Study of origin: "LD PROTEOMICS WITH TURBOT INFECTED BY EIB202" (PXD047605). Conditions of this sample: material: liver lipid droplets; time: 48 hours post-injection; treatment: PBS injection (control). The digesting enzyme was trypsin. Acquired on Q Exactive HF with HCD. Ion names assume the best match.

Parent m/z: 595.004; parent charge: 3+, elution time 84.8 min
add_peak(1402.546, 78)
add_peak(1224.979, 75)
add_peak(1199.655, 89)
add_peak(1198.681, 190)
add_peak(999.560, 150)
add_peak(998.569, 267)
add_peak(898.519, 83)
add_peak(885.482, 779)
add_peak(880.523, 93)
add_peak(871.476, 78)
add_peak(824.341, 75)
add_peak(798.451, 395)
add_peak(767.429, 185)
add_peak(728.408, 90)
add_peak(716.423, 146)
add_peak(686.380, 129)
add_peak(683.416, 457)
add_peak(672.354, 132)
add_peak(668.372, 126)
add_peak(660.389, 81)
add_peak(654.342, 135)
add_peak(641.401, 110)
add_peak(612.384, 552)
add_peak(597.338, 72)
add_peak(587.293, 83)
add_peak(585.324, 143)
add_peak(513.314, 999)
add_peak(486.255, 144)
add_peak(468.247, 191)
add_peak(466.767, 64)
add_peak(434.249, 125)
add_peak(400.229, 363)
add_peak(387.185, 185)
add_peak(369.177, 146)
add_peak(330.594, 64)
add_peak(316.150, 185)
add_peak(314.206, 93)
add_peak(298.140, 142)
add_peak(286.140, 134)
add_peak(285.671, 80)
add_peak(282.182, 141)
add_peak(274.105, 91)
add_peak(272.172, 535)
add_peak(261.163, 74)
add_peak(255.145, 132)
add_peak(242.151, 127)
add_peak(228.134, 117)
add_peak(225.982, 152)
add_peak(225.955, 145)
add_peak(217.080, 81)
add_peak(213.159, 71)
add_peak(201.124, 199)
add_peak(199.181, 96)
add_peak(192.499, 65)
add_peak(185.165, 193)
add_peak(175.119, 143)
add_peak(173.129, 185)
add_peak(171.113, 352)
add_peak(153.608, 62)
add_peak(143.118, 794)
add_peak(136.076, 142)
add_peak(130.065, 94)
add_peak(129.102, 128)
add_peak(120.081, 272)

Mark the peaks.
* 175.119 = y1 +R
* 272.172 = y2 +P
* 400.229 = y3 +Q
* 513.314 = y4 +L
* 612.384 = y5 +V
* 683.416 = y6 +A
* 798.451 = y7 +D
* 885.482 = y8 +S
* 998.569 = y9 +L
* 1198.681 = y11 +SL
* 171.113 = b2 +GL
* 286.140 = b3 +D
* 387.185 = b4 +T
* 486.255 = b5 +V
* 585.324 = b6 +V
* 672.354 = b7 +S
* 898.519 = b9 +LL
* 255.145 = y2-NH3
* 369.177 = b4-H2O
* 468.247 = b5-H2O
* 654.342 = b7-H2O
* 767.429 = b8-H2O
* 880.523 = b9-H2O
* 143.118 = a2
* 173.129 = internal TV-CO
* 185.165 = internal VL-CO
* 201.124 = internal TV
* 213.159 = internal VL
* 217.080 = internal DT
* 242.151 = internal LQ
* 274.105 = internal SDA
* 298.140 = internal DTV-H2O
* 314.206 = internal SLL
* 316.150 = internal DTV

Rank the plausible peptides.
GLDTVVSLLSDAVLQPR - firm